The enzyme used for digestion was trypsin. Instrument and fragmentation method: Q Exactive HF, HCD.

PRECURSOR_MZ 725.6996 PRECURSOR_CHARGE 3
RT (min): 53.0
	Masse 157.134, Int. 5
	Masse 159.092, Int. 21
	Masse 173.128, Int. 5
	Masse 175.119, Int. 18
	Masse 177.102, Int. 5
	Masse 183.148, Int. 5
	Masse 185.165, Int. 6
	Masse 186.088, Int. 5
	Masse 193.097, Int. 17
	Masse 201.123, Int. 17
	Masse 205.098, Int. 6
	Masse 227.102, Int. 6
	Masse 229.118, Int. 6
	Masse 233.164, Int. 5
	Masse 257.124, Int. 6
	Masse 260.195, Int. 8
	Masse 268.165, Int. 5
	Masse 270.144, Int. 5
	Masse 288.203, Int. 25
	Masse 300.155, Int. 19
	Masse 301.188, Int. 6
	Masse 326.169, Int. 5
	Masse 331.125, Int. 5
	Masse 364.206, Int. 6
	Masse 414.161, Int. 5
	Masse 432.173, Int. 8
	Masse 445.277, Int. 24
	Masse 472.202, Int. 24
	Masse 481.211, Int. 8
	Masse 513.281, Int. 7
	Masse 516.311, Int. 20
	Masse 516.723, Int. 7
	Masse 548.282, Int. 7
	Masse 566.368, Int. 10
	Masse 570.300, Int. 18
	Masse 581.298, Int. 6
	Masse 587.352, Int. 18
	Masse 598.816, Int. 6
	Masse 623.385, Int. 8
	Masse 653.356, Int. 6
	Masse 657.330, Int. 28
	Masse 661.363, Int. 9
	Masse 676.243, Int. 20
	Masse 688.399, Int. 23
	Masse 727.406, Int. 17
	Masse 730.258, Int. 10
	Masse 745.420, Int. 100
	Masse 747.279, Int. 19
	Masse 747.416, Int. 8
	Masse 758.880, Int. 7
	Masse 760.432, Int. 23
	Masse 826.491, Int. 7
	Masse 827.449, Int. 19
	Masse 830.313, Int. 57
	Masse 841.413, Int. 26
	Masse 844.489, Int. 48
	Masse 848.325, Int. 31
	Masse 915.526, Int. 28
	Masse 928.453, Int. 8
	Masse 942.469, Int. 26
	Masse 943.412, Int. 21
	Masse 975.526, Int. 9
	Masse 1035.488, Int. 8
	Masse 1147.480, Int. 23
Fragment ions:
y2+ +IK 260.20
y4+ +GQ 445.28
y5+ +A 516.31
y6+ +A 587.35
y7+ +T 688.40
y8+ +G 745.42
y9+ +V 844.49
y10+ +A 915.53
b3+ +(cam)-SGE 331.13
b4+ +T 432.17
b6+ +ED 676.24
b7+ +A 747.28
b8+ +T 848.33
b11+ +IAD 1147.48
y8-H2O+ 727.41
y8-H2O++ 364.21
b4-H2O+ 414.16
b8-H2O+ 830.31
GQ internal 186.09
DL-CO internal 201.12
DL internal 229.12
AGQ internal 257.12
IAD internal 300.16
Suggested sequence: (cam)-SGETEDATIADLAVGTAAGQIK [0.65]; SGE(cam)TEDATIADLAVGTAAGQIK [0.10]; something unlisted [0.25]
These differ only in where the modification sits.